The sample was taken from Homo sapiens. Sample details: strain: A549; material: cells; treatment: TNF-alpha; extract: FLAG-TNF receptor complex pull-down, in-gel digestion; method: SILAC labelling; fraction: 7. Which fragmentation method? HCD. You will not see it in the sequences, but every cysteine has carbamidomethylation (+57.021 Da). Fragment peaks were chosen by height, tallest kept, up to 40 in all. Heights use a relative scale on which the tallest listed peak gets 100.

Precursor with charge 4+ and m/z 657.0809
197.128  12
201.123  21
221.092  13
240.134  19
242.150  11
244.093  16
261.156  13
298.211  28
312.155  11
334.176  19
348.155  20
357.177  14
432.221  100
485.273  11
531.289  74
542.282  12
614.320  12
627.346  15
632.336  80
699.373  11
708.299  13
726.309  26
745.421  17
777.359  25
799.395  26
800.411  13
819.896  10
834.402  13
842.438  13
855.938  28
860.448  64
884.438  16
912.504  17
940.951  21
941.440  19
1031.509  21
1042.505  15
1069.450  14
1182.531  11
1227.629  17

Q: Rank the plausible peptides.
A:
* SPYYNTIDDLKDQIVDLTVGNNK, firm, 99%

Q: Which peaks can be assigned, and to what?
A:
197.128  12 none
201.123  21 TV internal
221.092  13 none
240.134  19 none
242.150  11 QI internal
244.093  16 DQ internal
261.156  13 y2+
298.211  28 none
312.155  11 none
334.176  19 none
348.155  20 b3+
357.177  14 DQI internal
432.221  100 y4+
485.273  11 LKDQ internal
531.289  74 y5+
542.282  12 none
614.320  12 y6-H2O+
627.346  15 none
632.336  80 y6+
699.373  11 none
708.299  13 b6-H2O+
726.309  26 b6+
745.421  17 y7+
777.359  25 b13++
799.395  26 none
800.411  13 none
819.896  10 none
834.402  13 none
842.438  13 y8-H2O+
855.938  28 none
860.448  64 y8+
884.438  16 none
912.504  17 none
940.951  21 b16++
941.440  19 none
1031.509  21 none
1042.505  15 none
1069.450  14 b9+
1182.531  11 b10+
1227.629  17 none

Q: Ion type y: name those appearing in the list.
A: y2, y4, y5, y6, y7 and y8.

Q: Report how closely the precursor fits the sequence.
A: The theoretical value, m/z 657.0815, yields a relative error of -0.9 ppm.

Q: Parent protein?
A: Keratin, type I cytoskeletal 9 (KRT9, P35527), residues 202 to 224.

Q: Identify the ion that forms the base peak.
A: m/z 432.221 is labelled y4+, which refers to the last 4 residues (GNNK), charge 1+.